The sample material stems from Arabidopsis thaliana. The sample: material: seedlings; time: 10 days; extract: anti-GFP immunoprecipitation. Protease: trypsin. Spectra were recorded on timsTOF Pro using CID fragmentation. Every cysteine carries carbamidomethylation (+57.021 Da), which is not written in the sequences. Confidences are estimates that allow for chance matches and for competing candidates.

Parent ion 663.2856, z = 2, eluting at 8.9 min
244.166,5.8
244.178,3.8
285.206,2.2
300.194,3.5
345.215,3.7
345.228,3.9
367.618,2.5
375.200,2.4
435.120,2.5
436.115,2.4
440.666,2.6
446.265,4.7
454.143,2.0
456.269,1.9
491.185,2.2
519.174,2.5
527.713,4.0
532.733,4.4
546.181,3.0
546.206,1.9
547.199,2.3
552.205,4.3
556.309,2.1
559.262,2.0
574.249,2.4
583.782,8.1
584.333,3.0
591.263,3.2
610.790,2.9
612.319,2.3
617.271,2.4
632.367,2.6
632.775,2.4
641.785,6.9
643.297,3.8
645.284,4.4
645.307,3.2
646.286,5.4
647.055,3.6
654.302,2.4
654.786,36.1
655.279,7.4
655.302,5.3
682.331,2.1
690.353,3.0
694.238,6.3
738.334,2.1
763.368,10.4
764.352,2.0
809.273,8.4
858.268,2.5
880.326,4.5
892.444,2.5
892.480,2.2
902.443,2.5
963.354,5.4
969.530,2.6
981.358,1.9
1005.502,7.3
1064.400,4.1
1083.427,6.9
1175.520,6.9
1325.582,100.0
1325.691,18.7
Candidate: CCNKMDATTPK - confident
Mods: only the fixed ones
Chemical formula: C51H88N16O19S3
Bonds covered: 7 of 10
Observed mass: 1324.557 Da
Specificity: one end was not made by the enzyme
Order taken from the database: N3-K4, P10-K11
Peak annotations:
- y2, 244.166
- y3, 345.215
- y4, 446.265
- y7, 763.368
- y9, 1005.502
- b5, 694.238
- b6, 809.273
- b7, 880.326
- b7^2, 440.666
- b8, 981.358
- b8^2, 491.185
- b4-NH3, 546.181
- b8-H2O, 963.354
- b9-H2O, 1064.400